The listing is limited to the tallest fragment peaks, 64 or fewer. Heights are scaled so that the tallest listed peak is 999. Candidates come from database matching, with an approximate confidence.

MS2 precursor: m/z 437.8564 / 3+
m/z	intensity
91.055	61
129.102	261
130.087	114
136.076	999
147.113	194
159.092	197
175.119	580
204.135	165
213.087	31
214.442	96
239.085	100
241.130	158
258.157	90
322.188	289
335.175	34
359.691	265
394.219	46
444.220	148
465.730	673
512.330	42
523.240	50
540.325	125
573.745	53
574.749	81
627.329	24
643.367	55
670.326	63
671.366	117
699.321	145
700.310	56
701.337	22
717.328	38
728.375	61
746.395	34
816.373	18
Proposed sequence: YCDPDSYHRR, probability 0.99
PTMs: none; Monoisotopic mass: 1310.5462 Da; Explained intensity: 51%; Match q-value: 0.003; Protein match: Splicing factor U2AF 65 kDa subunit (U2af2, P26369); Location: 463-472; Order not shown by the fragments: P4-D5, S6-R9
Matched peaks: 136.076: imm Y, 465.730: y7^2+, 175.119: y1, 359.691: y5^2+, 239.085: a2, 574.749: y9^2+, 523.240: y8^2+, 213.087: internal DP, 816.373: y6-17

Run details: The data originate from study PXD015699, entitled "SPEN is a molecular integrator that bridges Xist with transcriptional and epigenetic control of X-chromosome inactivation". Species sampled: Mus musculus. Recorded for this sample: material: nuclear extract; extract: GFP-trap immunoprecipitate. Proteolysis: trypsin. Recorded with HCD fragmentation (instrument: Q Exactive HF-X).